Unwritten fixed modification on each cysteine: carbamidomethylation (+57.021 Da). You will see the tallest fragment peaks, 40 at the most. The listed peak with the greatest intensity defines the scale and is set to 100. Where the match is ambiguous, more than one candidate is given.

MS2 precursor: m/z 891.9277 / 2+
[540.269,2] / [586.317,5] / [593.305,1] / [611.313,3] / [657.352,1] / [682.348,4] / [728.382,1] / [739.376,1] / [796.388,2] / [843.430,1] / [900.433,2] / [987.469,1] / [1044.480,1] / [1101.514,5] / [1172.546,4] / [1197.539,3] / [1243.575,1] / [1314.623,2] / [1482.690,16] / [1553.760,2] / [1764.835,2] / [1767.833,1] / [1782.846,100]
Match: AASAPAAAAGGSGDAAPAAAEK, 99%
Calculated monoisotopic mass: 1781.8544 Da; Precursor mass error: -7.6 ppm; Bonds covered: 13 of 21; Protein: 60S acidic ribosomal protein P0 (PDIGIT_LOCUS5201, A0A9W4XTE7); Residues: 274-295; Species: Periconia digitata; Measured neutral mass: 1781.841 Da; Termini: one end was not made by the enzyme; Residues whose order the peaks leave open: A1-S3, P5-A6, P17-K22
Fragment assignments: 1782.85 is prec, 1482.69 is y(18), 586.32 is y(6), 1101.51 is y(13), 682.35 is b(9), 1172.55 is y(14), 611.31 is b(8), 1197.54 is b(16), 1314.62 is y(16), 540.27 is b(7), 1553.76 is y(19), 900.43 is y(10), 796.39 is b(11), 987.47 is y(11), 1044.48 is y(12), 657.35 is y(7), 843.43 is y(9), 1243.58 is y(15), 593.31 is b(8)-H2O, 739.38 is b(10), 728.38 is y(8)

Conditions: The sample material stems from Periconia digitata. Proteomic data were generated to support genome annotation of the fungus Periconia digitata, grown in several liquid media. Mycelium proteins were extracted sequentially with different buffers and analysed by LC-MS/MS. The proteins had been digested by trypsin. Data were collected on timsTOF Pro.